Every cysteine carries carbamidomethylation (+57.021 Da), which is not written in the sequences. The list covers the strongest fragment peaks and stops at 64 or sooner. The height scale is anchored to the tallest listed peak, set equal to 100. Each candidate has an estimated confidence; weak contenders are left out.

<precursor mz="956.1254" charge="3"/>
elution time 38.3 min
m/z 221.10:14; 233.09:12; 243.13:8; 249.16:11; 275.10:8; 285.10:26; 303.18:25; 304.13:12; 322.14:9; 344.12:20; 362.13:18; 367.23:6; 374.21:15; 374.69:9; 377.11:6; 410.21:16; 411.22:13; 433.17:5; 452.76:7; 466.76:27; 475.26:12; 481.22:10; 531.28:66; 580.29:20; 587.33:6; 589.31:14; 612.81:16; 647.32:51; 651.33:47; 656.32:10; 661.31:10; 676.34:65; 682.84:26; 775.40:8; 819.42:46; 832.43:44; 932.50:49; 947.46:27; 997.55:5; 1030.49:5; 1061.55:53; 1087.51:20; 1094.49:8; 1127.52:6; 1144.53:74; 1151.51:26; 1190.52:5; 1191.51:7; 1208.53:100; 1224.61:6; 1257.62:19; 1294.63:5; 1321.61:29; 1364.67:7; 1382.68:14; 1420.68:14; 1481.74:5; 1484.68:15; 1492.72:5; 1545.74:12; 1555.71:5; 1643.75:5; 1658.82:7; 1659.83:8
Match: M(ox)HPVVAPAIEYSAYIGGM(ox)DGVSNTAGAR, probability 0.99
PTMs: oxidation on M1 and oxidation on M18
Formula: C123H192N34O41S2
Calculated monoisotopic mass: 2865.3426 Da
Mass error: +4.1 ppm
Matched intensity: 92%
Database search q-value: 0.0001
Source protein: nicotinate phosphoribosyltransferase (pncB, B5Y9D9)
Residues: 140-167
Taxon: Coprothermobacter proteolyticus
Observed mass: 2865.354 Da
Peak labels:
- b2-CH4SO, 221.10
- int. IE, 243.13
- b2, 285.10
- y3, 303.18
- int. YSA-H2O, 304.13
- int. YSA, 322.14
- int. PVVA, 367.23
- y4, 374.21
- b7++, 374.69
- int. GGM(ox)D, 377.11
- b8++, 410.21
- int. PAIE, 411.22
- b9++, 466.76
- y5, 475.26
- b4, 481.22
- b10++, 531.28
- b5, 580.29
- b6-CH4SO, 587.33
- y6, 589.31
- b11++, 612.81
- b12-H2O++, 647.32
- b6, 651.33
- b12++, 656.32
- y14++, 661.31
- y7, 676.34
- b13-H2O++, 682.84
- y8, 775.40
- b8, 819.42
- y9, 832.43
- b9, 932.50
- y10, 947.46
- b10-CH4SO, 997.55
- y11-CH4SO, 1030.49
- b10, 1061.55
- y12-CH4SO, 1087.51
- y11, 1094.49
- y13-CH4SO, 1144.53
- y12, 1151.51
- y13-H2O, 1190.52
- y13-NH3, 1191.51
- y13, 1208.53
- b11, 1224.61
- y14-CH4SO, 1257.62
- y14, 1321.61
- b13-H2O, 1364.67
- b13, 1382.68
- y15-CH4SO, 1420.68
- b14-CH4SO, 1481.74
- y15, 1484.68
- b14, 1545.74
- y16, 1555.71
- b15, 1658.82
- b15 13C, 1659.83

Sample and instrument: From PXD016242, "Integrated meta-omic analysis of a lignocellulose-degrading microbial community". Recorded for this sample: organism: SEM1b microbial consortium (Ruminiclostridium thermocellum, Coprothermobacter proteolyticus, Methanothermobacter thermautotrophicus and others); material: cells from culture; medium: spruce cellulose medium; time: 23 h. The peptides result from digestion with trypsin. Spectra from Q Exactive, fragmentation method HCD.